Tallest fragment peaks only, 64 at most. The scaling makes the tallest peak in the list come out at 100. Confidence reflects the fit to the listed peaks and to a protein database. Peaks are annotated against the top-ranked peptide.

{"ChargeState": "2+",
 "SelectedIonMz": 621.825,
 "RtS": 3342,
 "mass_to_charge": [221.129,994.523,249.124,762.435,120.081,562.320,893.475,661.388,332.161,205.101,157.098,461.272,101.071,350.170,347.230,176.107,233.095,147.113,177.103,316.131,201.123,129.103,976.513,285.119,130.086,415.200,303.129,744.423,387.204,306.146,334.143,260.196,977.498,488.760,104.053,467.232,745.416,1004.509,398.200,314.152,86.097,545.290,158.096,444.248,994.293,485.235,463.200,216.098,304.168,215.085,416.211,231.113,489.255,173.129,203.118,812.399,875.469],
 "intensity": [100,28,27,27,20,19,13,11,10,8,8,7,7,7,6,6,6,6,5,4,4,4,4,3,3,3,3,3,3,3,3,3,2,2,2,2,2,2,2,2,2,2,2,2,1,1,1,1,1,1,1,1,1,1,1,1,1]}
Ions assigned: 147.113: y1 +K, 260.196: y2 +L, 347.230: y3 +S, 461.272: y4 +N, 562.320: y5 +T, 661.388: y6 +V, 762.435: y7 +T, 893.475: y8 +M, 994.523: y9 +T, 249.124: b2 +TF, 350.170: b3 +T, 129.103: y1-H2O, 130.086: y1-NH3, 444.248: y4-NH3, 545.290: y5-NH3, 744.423: y7-H2O, 745.416: y7-NH3, 875.469: y8-H2O, 976.513: y9-H2O, 977.498: y9-NH3, 488.760: y9-H2O²⁺, 489.255: y9-NH3²⁺, 231.113: b2-H2O, 332.161: b3-H2O, 463.200: b4-H2O, 221.129: a2, 173.129: internal TV-CO, 201.123: internal TV, 205.101: internal TM-CO, 215.085: internal TM-H2O, 216.098: internal TN, 233.095: internal TM, 285.119: internal TNS-H2O, 303.129: internal TNS, 316.131: internal TMT-H2O, 334.143: internal TMT, 416.211: internal TVTN, 86.097: immonium L/I, 104.053: immonium M, 120.081: immonium F
Putative peptide: TFTMTVTNSLK [99%]
Mods: none
Chemical formula: C54H91N13O18S
Theoretical neutral mass: 1241.6326 Da
Backbone bonds with an ion: 9 of 10
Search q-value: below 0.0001
Species: Dreissena polymorpha
Observed mass: 1241.635 Da

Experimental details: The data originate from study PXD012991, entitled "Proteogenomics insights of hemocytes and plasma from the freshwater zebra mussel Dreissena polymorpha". The origin of the sample is Dreissena polymorpha. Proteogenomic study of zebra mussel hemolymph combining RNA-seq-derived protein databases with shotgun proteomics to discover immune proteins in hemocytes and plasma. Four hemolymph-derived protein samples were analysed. The sample was digested using trypsin. MS instrument: Q Exactive.